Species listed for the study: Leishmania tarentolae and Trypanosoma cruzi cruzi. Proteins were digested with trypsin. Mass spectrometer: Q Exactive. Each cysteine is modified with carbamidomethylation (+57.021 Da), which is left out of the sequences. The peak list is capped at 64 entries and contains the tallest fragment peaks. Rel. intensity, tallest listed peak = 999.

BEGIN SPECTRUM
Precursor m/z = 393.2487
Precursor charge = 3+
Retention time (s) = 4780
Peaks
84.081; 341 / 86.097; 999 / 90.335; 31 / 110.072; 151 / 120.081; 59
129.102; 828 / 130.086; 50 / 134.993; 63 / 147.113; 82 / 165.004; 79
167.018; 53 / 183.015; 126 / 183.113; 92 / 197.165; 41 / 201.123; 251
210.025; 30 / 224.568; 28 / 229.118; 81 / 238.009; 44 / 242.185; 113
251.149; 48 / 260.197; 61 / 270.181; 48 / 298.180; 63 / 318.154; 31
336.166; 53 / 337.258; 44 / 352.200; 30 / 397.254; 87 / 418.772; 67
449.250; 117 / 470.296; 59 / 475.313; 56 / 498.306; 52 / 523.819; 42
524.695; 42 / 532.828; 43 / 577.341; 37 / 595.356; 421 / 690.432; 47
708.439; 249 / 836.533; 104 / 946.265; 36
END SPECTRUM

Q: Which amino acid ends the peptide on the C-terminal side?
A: K (lysine).

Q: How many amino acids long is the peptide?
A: The peptide has 10 residues.

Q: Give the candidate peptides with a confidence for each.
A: LDIKLPTHIK, high, 99%

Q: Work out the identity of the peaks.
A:
y1	147.113
y2	260.197
y3	397.254
y4	498.306
y5	595.356
y5++	298.180
y6	708.439
y7	836.533
y7++	418.772
y8++	475.313
y9++	532.828
b2	229.118
b4	470.296
y1-H2O	129.102
y1-NH3	130.086
y2-H2O	242.185
y5-H2O	577.341
y6-H2O	690.432
y9-H2O++	523.819
a2	201.123
int. HI	251.149
int. PTH-H2O	318.154
int. PTH	336.166
int. THI	352.200
int. LPTH	449.250
imm. K-NH3	84.081
imm. L/I	86.097
imm. H	110.072

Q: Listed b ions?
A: b2 and b4.

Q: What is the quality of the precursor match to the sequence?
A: m/z calculated: 393.2483. Resulting error: +1.0 ppm.

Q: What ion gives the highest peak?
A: At m/z 86.097: imm. L/I, corresponding to the immonium ion of leucine or isoleucine.